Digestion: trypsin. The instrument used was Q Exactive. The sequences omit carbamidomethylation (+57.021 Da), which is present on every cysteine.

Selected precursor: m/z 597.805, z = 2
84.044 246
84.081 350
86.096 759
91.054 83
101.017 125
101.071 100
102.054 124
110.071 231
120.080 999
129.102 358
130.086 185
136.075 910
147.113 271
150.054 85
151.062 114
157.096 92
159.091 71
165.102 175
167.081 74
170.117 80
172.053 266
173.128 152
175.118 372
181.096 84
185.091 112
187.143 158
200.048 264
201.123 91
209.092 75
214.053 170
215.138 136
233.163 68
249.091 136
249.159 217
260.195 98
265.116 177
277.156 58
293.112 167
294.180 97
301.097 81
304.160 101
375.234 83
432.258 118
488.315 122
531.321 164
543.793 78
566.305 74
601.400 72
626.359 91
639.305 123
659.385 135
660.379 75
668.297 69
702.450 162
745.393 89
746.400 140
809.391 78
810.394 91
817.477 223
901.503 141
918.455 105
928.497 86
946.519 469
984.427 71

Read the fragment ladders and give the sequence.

Since the precursor at m/z 597.805 has charge 2+, its neutral mass is 1193.595 Da.

y ions read from the C-terminal end; the starting point is water plus a proton (19.018):
y1 175.118: +156.100 = R
y3 375.234: +200.116 = possibly L/I + S, or T + V
y4 488.315: +113.081 = L/I
y5 601.400: +113.085 = L/I
y6 702.450: +101.050 = T
y7 817.477: +115.027 = D
y8 946.519: +129.042 = E
Step from the last y ion to MH+: 248.08 = possibly M(+15.99) + T

These steps get as far as <248.08>EDTLL<200.116>R, leaving the gaps open. L = Leu or Ile.

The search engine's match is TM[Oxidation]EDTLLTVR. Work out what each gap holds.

248.08 Da is TM[Oxidation], whose residues add up to 248.083.
200.116 Da is TV, whose residues add up to 200.116.
Total: 1193.596 Da calculated, 1193.595 Da from the precursor.

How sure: confident, 99%
Matched peaks:
175.118: y1
375.234: y3
488.315: y4
601.400: y5
702.450: y6
817.477: y7
946.519: y8
249.091: b2
185.091: b2-CH4SO
84.044: immonium E-H2O
86.096: immonium L/I
102.054: immonium E